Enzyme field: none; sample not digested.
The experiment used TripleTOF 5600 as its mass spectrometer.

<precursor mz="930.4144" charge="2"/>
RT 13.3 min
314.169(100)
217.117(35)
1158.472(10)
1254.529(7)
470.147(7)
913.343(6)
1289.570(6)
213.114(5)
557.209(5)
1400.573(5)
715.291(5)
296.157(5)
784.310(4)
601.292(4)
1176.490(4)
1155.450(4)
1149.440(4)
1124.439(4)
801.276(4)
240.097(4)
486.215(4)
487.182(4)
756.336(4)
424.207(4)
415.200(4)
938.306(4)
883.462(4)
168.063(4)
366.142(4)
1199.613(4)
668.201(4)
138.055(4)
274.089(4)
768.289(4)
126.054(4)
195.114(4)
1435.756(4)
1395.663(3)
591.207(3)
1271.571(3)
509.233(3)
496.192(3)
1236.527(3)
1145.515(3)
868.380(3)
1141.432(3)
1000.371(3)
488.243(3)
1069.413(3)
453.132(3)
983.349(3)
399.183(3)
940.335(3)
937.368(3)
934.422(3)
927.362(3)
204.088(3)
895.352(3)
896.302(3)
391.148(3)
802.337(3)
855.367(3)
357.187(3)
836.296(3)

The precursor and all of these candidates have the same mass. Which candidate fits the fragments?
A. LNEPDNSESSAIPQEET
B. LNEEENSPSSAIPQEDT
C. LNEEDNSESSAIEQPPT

Answer: C, LNEEDNSESSAIEQPPT. Matched b and y ion counts: 1 for A, 4 for B and 9 for C.

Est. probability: 99%
Ion assignments: {"int(PP)": 195.114, "y2": 217.117, "y3-H2O": 296.157, "y3": 314.169, "b3": 357.187, "int(SESS)": 391.148, "y4-H2O": 424.207, "b4": 486.215, "b6": 715.291, "b7-H2O": 784.310, "b7": 802.337, "b8-H2O": 913.343, "b9-H2O": 1000.371, "y11": 1145.515, "b11-H2O": 1158.472, "b11": 1176.490, "b12-H2O": 1271.571, "b12": 1289.570, "b13-H2O": 1400.573}